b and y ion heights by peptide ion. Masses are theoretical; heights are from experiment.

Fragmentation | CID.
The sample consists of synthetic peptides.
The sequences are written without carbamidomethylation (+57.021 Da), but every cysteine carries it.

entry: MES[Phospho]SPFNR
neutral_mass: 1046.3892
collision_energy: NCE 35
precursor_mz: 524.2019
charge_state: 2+
mz_array: [175.119,261.090,267.145,289.162,310.661,394.160,428.089,436.230,458.682,515.121,533.283,612.174,620.315,759.242,787.313,873.285,916.356]
intensity_array: [12,24,3,6,4,2,10,7,5,100,34,2,13,2,31,4,4]
label: ["y1+","b2+","y4++","y2+","y5++","y6++","b3+","y3+","y7++","b4+","y4+","b5+","y5+","b6+","y6+","b7+","y7+"]

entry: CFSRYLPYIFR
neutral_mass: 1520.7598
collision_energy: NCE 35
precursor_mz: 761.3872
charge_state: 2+
mz_array: [308.106,322.187,348.197,395.138,414.197,435.271,462.723,544.255,551.240,564.322,598.335,600.797,607.838,674.331,681.372,695.388,714.303,808.472,827.387,924.440,971.535,1087.503,1200.587,1347.655]
intensity_array: [8,9,2,6,5,5,6,8,24,3,9,5,6,6,8,100,20,32,42,5,73,35,38,44]
label: ["b2+","y2+","y5++","b3+","b6++","y3+","b7++","b8++","b4+","y8++","y4+","b9++","y9++","b10++","y10++","y5+","b5+","y6+","b6+","b7+","y7+","b8+","b9+","b10+"]

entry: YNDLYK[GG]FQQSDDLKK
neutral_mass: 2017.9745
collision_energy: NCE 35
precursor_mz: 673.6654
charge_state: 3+
mz_array: [275.208,278.114,388.292,393.140,417.222,481.251,503.319,506.225,554.785,593.780,618.346,657.809,701.325,705.378,757.386,758.839,813.928,816.352,833.436,871.441,911.426,928.463,936.942,961.495,1058.494,1108.563,1186.553]
intensity_array: [1,17,7,25,2,3,10,7,28,2,6,1,1,21,55,3,60,12,15,100,13,25,4,5,3,5,2]
label: ["y2+","b2+","y3+","b3+","y7++","y8++","y4+","b4+","y9++","b8++","y5+","b9++","b10++","y6+","y11++","b11++","y12++","b12++","y7+","y13++","b6+","y14++","b14++","y8+","b7+","y9+","b8+"]